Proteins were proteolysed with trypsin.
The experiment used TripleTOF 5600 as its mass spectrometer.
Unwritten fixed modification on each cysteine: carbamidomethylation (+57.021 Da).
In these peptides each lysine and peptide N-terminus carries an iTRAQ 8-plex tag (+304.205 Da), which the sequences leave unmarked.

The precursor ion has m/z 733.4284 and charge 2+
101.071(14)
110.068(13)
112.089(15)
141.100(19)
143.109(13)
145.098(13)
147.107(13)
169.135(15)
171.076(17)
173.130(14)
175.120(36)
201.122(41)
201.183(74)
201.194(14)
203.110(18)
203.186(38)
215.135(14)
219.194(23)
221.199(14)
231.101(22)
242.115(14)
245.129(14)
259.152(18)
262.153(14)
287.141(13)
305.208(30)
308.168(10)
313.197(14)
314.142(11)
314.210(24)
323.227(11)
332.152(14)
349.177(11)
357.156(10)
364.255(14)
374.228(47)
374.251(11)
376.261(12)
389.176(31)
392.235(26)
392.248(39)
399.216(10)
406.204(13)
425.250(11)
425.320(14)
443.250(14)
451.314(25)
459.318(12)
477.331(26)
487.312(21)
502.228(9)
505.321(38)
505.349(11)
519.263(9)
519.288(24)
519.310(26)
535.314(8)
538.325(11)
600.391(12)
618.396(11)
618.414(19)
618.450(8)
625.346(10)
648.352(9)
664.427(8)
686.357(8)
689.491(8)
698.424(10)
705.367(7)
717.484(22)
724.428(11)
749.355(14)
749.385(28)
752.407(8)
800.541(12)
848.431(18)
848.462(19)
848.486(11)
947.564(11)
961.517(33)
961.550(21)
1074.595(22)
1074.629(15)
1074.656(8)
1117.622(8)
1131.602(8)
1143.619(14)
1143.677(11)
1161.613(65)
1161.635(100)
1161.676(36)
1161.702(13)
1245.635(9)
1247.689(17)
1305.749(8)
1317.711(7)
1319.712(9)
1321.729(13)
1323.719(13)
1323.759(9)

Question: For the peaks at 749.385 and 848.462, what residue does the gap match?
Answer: gap=99.077; residue=valine (V); residue mass=99.068

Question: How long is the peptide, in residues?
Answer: It has 11 residues.

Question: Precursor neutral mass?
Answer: 1464.842 Da, the result of (m/z minus 1.00728) times 2.

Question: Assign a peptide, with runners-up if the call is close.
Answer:
  SLLVTELGSSR [99%]

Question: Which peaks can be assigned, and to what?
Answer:
392.248  b1
505.321  b2
175.120  y1
961.517  y9
389.176  y4-NH3
749.385  y7
477.331  a2
314.210  internal LVT
519.288  y5
717.484  b4
487.312  b2-H2O
618.414  b3
848.462  y8
1074.629  y10
245.129  y2-NH3
332.152  y3-NH3
364.255  a1
262.153  y2
443.250  internal LVTE
406.204  y4
600.391  b3-H2O
349.177  y3
724.428  precursor-H2O²⁺
947.564  b6
689.491  a4

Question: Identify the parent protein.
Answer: Inositol monophosphatase 1 (Impa1, P97697), residues 157 to 167.

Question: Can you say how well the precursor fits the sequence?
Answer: Against the calculated m/z of 733.4300, the error is -2.2 ppm.

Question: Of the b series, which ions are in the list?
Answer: b1, b2, b3, b4 and b6.

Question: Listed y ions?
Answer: y1, y2, y3, y4, y5, y7, y8, y9 and y10.